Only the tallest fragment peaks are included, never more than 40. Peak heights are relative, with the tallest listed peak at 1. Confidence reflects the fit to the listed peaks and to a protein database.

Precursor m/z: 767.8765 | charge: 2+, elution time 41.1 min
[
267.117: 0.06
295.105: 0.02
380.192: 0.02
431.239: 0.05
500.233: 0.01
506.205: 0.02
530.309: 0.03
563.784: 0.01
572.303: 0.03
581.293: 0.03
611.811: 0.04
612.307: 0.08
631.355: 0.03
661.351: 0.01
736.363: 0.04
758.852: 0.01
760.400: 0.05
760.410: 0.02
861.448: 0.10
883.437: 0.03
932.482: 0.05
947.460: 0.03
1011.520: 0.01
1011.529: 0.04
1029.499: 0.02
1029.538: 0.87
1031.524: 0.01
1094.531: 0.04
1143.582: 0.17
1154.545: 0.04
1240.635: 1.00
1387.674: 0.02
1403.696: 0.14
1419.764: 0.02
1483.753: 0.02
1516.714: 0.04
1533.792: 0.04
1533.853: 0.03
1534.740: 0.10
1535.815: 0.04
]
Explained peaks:
* 267.117 = a2
* 380.192 = int PNPA
* 431.239 = y3
* 500.233 = int PATET
* 506.205 = b4
* 530.309 = y4
* 563.784 = y10-17^2
* 611.811 = y11-18^2
* 612.307 = y11-17^2
* 631.355 = y5
* 760.400 = y6
* 861.448 = y7
* 932.482 = y8
* 1011.529 = y9-18
* 1029.538 = y9
* 1143.582 = y10
* 1240.635 = y11
* 1403.696 = y12
* 1534.740 = precursor
Candidate peptides:
1. MYPNPATETVHFK	confident
Precursor mass error: +6.4 ppm; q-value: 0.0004; Protein: T9SS C-terminal target domain-containing protein (D1632_17135, A0A3M7L7G4); Precursor neutral mass: 1533.738 Da; Cleavage: one end was not made by the enzyme; Residues the ladder does not order: H11-K13

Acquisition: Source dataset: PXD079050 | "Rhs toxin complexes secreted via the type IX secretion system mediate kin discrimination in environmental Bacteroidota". Origin (species): Chryseobacterium nematophagum. Sample conditions: material: culture supernatant (secreted proteins); genotype: wild type; time: overnight culture; extract: TCA precipitation. Peptides were produced with trypsin as the protease. MS/MS acquired on timsTOF HT.